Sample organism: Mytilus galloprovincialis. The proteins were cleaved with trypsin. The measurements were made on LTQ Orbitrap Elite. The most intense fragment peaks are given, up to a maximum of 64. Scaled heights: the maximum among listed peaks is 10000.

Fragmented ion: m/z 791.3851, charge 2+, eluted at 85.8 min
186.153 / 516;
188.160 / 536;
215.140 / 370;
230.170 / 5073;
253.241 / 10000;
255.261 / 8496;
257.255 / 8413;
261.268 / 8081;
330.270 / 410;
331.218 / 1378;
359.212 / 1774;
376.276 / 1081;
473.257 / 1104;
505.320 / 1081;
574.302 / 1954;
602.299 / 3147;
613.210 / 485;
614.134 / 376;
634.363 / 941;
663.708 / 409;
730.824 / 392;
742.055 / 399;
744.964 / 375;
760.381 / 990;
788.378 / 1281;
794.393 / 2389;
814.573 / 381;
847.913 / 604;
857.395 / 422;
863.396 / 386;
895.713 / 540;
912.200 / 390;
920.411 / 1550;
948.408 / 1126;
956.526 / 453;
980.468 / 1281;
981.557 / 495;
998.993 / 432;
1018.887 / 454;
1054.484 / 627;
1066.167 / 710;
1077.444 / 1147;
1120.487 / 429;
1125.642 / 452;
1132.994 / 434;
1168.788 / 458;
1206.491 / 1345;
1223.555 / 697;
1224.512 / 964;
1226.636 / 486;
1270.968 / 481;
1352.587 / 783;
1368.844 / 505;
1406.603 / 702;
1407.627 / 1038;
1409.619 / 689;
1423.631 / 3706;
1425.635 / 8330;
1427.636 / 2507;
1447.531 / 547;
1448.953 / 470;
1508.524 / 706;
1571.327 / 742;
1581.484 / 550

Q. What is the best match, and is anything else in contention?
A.
- [+229.1629]-ENEWC[+57.0215]EEK[+229.1629], 99%

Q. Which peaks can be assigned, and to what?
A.
mz,ion
230.170,cleaved tag
602.299,b3
794.393,y4
574.302,a3
359.212,b1
920.411,a5
331.218,a1
1206.491,b7
788.378,b4
980.468,y5
1077.444,b6
948.408,b5
473.257,b2
376.276,y1
505.320,y2
760.381,a4
634.363,y3
1223.555,y7

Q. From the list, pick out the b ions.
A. b1, b2, b3, b4, b5, b6 and b7.

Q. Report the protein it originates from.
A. S-phase kinase-associated protein 1 (MGAL_10B091000, A0A8B6F7R2), residues 155 to 162.

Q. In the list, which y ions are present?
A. y1, y2, y3, y4, y5 and y7.